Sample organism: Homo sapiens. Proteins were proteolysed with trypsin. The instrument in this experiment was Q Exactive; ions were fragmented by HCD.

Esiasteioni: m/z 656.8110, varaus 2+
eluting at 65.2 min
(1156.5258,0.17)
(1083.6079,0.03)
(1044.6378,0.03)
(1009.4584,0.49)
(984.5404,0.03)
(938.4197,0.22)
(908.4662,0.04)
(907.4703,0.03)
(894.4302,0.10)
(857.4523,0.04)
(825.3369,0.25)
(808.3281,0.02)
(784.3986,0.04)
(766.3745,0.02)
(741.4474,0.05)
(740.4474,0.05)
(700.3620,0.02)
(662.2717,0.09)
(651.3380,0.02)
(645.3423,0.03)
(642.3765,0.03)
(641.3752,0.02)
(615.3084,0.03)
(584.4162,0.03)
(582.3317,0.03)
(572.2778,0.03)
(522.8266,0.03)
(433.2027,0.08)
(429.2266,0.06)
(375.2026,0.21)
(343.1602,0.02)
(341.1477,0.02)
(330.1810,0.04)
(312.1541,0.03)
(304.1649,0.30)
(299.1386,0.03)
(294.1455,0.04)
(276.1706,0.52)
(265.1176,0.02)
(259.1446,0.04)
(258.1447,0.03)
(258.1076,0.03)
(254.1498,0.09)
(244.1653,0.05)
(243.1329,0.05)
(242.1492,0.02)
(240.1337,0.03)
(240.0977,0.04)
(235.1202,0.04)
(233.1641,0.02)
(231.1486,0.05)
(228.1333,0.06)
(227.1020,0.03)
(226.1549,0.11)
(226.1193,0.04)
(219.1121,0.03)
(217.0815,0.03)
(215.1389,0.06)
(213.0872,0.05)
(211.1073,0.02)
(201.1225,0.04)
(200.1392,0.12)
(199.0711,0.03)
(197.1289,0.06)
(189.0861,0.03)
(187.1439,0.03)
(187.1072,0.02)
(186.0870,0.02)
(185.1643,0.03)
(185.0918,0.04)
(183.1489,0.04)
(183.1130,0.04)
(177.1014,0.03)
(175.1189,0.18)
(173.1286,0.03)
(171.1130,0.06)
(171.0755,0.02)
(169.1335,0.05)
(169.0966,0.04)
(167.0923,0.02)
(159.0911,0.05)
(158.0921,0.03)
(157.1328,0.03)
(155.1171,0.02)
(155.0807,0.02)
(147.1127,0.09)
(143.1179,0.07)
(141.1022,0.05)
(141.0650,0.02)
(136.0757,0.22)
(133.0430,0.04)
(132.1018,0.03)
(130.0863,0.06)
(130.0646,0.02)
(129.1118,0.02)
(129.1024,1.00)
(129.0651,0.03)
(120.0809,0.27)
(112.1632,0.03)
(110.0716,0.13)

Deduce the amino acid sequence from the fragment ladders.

With m/z 656.8110 and charge 2+, the precursor has a neutral mass of 1311.607 Da.

y ions, from the C-terminus, starting at water plus a proton (19.018):
y1 175.1189: +156.1011 = R
y3 433.2027: +258.0838 = a mass that would fit E + E
y5 662.2717: +229.0690 = possibly D + N (order not shown)
y6 825.3369: +163.0652 = Y
y7 938.4197: +113.0828 = L/I
y9 1156.5258: +218.1061 = possibly A + F (order not shown)
Subtract the last y ion from the whole peptide (MH+): 156.09 = V with the terminal +57.02

In the b series, reading runs from the N-terminus and begins at a proton (1.007):
b2 304.1649: +303.1576 = possibly F + R (order not shown)
b3 375.2026: +71.0377 = A
b ion 1009.4584: +634.2558 = an unread stretch
MH+ - H2O - last b ion: 285.15 = possibly E + R, or V + W (order not shown)

Joining the ladders at b 304.1649 and y 1156.5258: 147.07 = F
Joining the ladders at b 1009.4584 and y 433.2027: 129.04 = E
Joining the ladders at b 1009.4584 and y 175.1189: 129.04 = E

Partial sequence: [+57.0215]-VFALY{229.0690}EER. Each L may be isoleucine.

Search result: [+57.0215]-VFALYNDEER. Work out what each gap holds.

229.0690 Da is ND, whose residues add up to 229.070.
Calculated mass 1311.610 Da; observed 1311.607 Da.

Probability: 0.85
Annotated peaks: [(120.0809, "immonium F"), (129.1024, "a1+"), (129.1118, "immonium R"), (136.0757, "immonium Y"), (158.0921, "y1-NH3+"), (175.1189, "y1+"), (219.1121, "internal FA"), (276.1706, "a2+"), (304.1649, "b2+"), (375.2026, "b3+"), (433.2027, "y3+"), (662.2717, "y5+"), (825.3369, "y6+"), (938.4197, "y7+"), (1009.4584, "b8+"), (1156.5258, "y9+")]